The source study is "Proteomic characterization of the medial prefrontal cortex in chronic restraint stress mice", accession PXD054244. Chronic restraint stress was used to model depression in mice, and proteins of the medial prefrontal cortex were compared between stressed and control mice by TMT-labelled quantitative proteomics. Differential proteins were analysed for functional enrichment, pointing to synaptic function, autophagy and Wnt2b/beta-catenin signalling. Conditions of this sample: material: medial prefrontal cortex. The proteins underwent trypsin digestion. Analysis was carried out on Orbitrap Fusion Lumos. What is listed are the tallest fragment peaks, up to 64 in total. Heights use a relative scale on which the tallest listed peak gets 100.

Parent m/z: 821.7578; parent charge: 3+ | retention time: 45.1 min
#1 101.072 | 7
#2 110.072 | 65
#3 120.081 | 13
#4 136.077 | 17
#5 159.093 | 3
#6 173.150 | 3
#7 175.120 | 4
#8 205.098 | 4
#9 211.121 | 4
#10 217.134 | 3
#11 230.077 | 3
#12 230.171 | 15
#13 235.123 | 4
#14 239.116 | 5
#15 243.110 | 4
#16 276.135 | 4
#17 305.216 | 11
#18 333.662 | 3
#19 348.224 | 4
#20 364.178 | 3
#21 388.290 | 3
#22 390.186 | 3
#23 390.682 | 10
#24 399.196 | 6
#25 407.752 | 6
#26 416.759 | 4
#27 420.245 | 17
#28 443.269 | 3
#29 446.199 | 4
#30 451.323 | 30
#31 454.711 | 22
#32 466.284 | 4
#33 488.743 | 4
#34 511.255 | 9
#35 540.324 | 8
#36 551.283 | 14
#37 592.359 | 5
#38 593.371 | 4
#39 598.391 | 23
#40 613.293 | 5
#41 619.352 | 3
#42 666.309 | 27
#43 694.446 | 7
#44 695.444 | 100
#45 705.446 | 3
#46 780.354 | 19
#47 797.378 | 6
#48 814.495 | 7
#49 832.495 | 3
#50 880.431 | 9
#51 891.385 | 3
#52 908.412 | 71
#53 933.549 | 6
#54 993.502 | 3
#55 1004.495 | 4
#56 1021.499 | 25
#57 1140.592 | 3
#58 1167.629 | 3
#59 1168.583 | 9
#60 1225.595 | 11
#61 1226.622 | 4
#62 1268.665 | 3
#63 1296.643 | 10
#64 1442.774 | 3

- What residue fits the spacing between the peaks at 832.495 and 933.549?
  The separation is 101.054, consistent with threonine (T) at residue mass 101.048.

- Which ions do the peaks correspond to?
  451.32 y1; 598.39 y2; 695.44 y3; 348.22 y3++; 832.50 y4; 416.76 y4++; 933.55 y5; 1167.63 y7; 1442.77 y10; 420.25 b1; 551.28 b2; 666.31 b3; 780.35 b4; 908.41 b5; 1021.50 b6; 1168.58 b7; 1225.60 b8; 1296.64 b9; 814.50 y4-H2O; 891.39 b5-NH3; 993.50 a6; 205.10 FG internal; 211.12 TH-CO internal; 230.08 DN internal; 239.12 TH internal; 243.11 NQ internal; 276.14 FGA internal; 101.07 imm Q; 110.07 imm H; 120.08 imm F; 136.08 imm Y; 305.22 intact tag

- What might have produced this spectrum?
  (+304.21)-DMDNQIFGAYATHPFK(+304.21) (strong, 90%)

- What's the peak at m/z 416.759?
  For m/z 416.759, the assignment is y4++: the last 4 residues (HPFK), charge 2+.

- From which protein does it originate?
  Nuclear receptor coactivator 7 (Ncoa7, Q6DFV7), residues 838 to 853.

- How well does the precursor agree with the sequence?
  The calculated m/z is 821.7589, so the error is -1.4 ppm.

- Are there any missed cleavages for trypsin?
  Zero missed sites.